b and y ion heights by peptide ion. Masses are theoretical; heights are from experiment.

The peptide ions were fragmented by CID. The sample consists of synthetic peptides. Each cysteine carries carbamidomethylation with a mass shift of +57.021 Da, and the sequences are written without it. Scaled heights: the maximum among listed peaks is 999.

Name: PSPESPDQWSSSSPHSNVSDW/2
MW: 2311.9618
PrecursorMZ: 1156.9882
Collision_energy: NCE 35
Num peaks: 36
411.187 50 b4
498.219 50 b5
620.267 10 y5
707.299 40 y6
710.299 150 b7
738.313 20 y13++
803.842 30 b15++
838.358 60 b8
844.358 100 y7
847.358 30 b16++
904.380 70 b17++
908.382 50 y16++
941.411 330 y8
951.898 90 y17++
953.914 270 b18++
997.430 80 b19++
1024.437 90 b9
1028.443 120 y9
1054.943 919 b20++
1064.946 999 y19++
1108.462 50 y20++
1111.469 60 b10
1115.475 90 y10
1198.501 50 b11
1202.507 110 y11
1285.533 70 b12
1289.539 230 y12
1372.565 110 b13
1469.618 20 b14
1475.619 110 y13
1603.677 80 y14
1606.677 80 b15
1693.709 30 b16
1807.752 10 b17
1815.757 120 y16
1902.789 70 y17

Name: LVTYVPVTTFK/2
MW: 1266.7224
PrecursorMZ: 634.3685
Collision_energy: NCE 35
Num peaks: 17
213.160 190 b2
314.207 100 b3
346.703 20 y6++
395.229 30 y3
396.237 20 y7++
477.271 110 b4
477.768 30 y8++
496.277 40 y4
528.292 370 y9++
576.339 440 b5
577.826 30 y10++
692.398 999 y6
772.460 20 b7
791.466 340 y7
954.529 220 y8
974.556 10 b9
1055.577 919 y9

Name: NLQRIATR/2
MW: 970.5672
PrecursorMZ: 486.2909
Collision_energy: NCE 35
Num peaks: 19
175.119 999 y1
228.134 182 b2
230.648 182 y4++
276.167 212 y2
308.698 272 y5++
313.193 91 b5++
347.204 303 y3
348.711 61 b6++
356.193 242 b3
372.727 212 y6++
399.235 182 b7++
429.269 272 y7++
460.288 787 y4
512.294 242 b4
616.389 91 y5
625.378 182 b5
696.415 212 b6
744.448 61 y6
797.463 848 b7

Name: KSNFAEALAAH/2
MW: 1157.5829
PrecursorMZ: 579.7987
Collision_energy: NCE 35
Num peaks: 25
216.134 13 b2
227.114 107 y2
298.151 107 y3
306.161 13 y6++
341.680 40 y7++
374.685 40 b7++
411.235 93 y4
415.214 40 y8++
431.227 53 b8++
466.745 67 b9++
472.235 53 y9++
477.246 107 b4
482.272 186 y5
502.264 67 b10++
548.283 240 b5
611.315 133 y6
677.325 107 b6
682.352 280 y7
748.362 107 b7
829.420 107 y8
861.446 200 b8
932.484 266 b9
943.463 160 y9
1003.521 999 b10
1030.495 493 y10

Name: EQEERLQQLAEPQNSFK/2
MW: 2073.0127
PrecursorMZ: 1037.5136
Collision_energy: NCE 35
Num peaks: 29
381.213 39 y3
495.256 52 y4
517.269 13 y9++
623.315 52 y5
672.295 26 b5
701.870 65 y12++
720.367 986 y6
726.360 13 b12++
779.920 104 y13++
785.379 26 b6
844.442 208 y14++
849.410 156 y7
890.927 52 b15++
908.963 65 y15++
913.437 78 b7
920.447 169 y8
964.461 130 b16++
972.992 324 y16++
1154.580 130 b9
1161.590 65 y10
1225.617 272 b10
1289.648 13 y11
1354.660 999 b11
1402.733 52 y12
1558.834 26 y13
1579.771 52 b13
1693.814 13 b14
1780.846 26 b15
1927.914 13 b16

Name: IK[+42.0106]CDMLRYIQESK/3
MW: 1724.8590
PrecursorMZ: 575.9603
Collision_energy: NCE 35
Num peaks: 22
234.145 60 y2
284.197 100 b2
345.651 10 b5++
444.228 20 b3
462.251 20 y7++
480.244 10 b7++
491.246 10 y4
518.793 30 y8++
559.254 40 b4
561.775 40 b8++
584.313 50 y9++
604.330 20 y5
618.317 10 b9++
641.827 50 y10++
682.347 40 b10++
690.295 40 b5
721.842 999 y11++
746.868 80 b11++
767.393 10 y6
790.384 10 b12++
806.895 450 y12++
1235.628 20 b9

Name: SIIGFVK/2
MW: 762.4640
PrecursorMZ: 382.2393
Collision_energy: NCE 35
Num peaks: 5
201.123 330 b2
282.181 10 y5++
314.207 50 b3
450.271 120 y4
563.355 999 y5

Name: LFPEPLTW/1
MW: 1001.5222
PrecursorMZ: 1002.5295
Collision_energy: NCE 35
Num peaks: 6
306.145 30 y2
516.282 440 y4
697.392 80 b6
742.377 999 y6
798.440 210 b7
889.445 30 y7

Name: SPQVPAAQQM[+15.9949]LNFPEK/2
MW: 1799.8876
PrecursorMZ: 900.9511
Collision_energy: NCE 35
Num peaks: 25
313.151 40 b3
373.208 100 y3
412.219 170 b4
520.277 40 y4
580.309 20 b6
634.320 40 y5
651.346 30 b7
695.345 280 y12++
744.879 90 y13++
747.404 20 y6
779.405 40 b8
808.909 90 y14++
857.435 70 y15++
1022.498 40 y8
1054.499 20 b10
1150.556 70 y9
1167.583 30 b11
1221.593 60 y10
1281.626 30 b12
1292.630 30 y11
1389.683 999 y12
1428.694 110 b13
1488.752 60 y13
1616.810 10 y14
1654.789 20 b15